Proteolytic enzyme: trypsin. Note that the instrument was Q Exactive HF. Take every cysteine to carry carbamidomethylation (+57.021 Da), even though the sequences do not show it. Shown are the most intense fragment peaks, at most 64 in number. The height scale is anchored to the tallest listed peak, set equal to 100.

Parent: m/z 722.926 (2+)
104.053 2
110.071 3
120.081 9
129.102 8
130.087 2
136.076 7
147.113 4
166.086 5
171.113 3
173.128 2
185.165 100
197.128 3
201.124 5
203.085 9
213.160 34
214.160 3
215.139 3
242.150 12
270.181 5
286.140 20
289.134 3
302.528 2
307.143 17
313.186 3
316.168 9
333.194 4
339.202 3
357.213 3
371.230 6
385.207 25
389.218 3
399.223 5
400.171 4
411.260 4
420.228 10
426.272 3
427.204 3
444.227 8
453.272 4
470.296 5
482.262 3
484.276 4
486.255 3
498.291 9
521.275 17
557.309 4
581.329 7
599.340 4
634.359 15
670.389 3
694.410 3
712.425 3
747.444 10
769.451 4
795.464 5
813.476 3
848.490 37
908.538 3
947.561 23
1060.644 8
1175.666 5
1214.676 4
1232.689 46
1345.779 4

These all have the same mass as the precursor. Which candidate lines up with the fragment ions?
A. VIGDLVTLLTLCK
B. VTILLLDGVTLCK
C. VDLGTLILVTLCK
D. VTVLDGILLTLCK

A, sequence VIGDLVTLLTLCK. Ion matches (b and y): 16 for A, 6 for B, 10 for C and 8 for D.

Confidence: almost certain, 99%
Assignments:
129.102 → y1-H2O
130.087 → y1-NH3
147.113 → y1
171.113 → int(IG)
173.128 → int(VT-CO)
185.165 → a2
197.128 → int(TL-H2O)
201.124 → int(VT)
213.160 → b2
214.160 → b2 isotope
215.139 → int(TL)
270.181 → b3
286.140 → int(IGD)
289.134 → y2-H2O
307.143 → y2
357.213 → a4
385.207 → b4
399.223 → int(IGDL)
420.228 → y3
470.296 → a5
498.291 → b5
521.275 → y4
634.359 → y5
747.444 → y6
848.490 → y7
947.561 → y8
1060.644 → y9
1175.666 → y10
1214.676 → y11-H2O
1232.689 → y11
1345.779 → y12